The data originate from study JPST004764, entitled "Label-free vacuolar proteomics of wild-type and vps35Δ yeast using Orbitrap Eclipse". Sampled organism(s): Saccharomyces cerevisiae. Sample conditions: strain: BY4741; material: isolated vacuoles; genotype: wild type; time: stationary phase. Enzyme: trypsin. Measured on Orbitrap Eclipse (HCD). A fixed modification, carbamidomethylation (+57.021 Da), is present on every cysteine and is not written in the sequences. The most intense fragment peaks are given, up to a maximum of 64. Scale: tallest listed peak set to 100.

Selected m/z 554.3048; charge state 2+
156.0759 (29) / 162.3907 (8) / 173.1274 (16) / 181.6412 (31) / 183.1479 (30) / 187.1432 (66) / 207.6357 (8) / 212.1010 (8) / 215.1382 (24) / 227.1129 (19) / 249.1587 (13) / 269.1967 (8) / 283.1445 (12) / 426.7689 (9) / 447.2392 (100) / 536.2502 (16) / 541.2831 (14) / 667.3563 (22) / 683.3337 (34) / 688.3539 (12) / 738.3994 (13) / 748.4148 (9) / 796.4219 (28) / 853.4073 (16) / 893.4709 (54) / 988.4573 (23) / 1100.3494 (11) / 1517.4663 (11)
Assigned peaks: 156.0759 y1 +H, 227.1129 y2 +A, 683.3337 y6, 796.4219 y7 +L, 893.4709 y8 +P, 447.2392 y8^2+, 215.1382 b2 +TL, 187.1432 a2
Candidate: TLPLDDLIAH [almost certain]
Elemental formula: C50H82N12O16 | Precursor error: -1.9 ppm | Matched intensity: 55% | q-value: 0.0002 | From protein: Homoserine dehydrogenase (HOM6, P31116) | Protein positions: 70-79 | Protein's organism: Saccharomyces cerevisiae | Measured neutral mass: 1106.595 Da | Termini: one end was not made by the enzyme